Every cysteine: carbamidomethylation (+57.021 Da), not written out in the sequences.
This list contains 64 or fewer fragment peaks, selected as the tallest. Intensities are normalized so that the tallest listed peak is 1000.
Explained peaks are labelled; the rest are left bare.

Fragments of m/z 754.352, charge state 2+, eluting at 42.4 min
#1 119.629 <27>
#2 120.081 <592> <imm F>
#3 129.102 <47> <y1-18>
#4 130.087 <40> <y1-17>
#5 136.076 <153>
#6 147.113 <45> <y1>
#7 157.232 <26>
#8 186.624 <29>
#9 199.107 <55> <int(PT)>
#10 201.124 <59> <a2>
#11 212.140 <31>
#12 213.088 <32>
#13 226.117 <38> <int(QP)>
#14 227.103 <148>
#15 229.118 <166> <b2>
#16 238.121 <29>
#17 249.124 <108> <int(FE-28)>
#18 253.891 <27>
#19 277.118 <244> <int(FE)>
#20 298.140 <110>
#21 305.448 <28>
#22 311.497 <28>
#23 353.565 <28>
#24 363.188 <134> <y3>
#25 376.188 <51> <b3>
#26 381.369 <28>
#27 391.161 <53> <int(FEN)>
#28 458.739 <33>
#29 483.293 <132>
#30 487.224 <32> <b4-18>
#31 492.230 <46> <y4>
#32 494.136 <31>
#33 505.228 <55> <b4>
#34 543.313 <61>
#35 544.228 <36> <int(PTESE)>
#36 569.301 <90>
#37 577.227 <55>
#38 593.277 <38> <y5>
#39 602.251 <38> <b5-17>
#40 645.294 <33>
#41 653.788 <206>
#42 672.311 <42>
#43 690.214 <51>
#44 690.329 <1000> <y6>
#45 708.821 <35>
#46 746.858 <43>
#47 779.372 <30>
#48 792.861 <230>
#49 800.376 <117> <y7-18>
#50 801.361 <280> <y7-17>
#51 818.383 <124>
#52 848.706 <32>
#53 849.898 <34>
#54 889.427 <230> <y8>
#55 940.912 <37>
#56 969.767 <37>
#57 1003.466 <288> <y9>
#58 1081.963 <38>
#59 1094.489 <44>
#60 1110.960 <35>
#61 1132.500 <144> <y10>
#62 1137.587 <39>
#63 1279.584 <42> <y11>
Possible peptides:
- LDFENAQPTESEK (confidence 99%)
Elemental formula: C64H98N16O26
Calculated monoisotopic mass: 1506.6838 Da
Backbone bonds with an ion: 9 of 12
Residues the ladder does not order: L1-D2, A6-Q7, S11-E12

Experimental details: The sample is from Homo sapiens. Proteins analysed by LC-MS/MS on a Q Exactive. Sample conditions: method: Q Exactive, LC-MS/MS. Fragmented by HCD.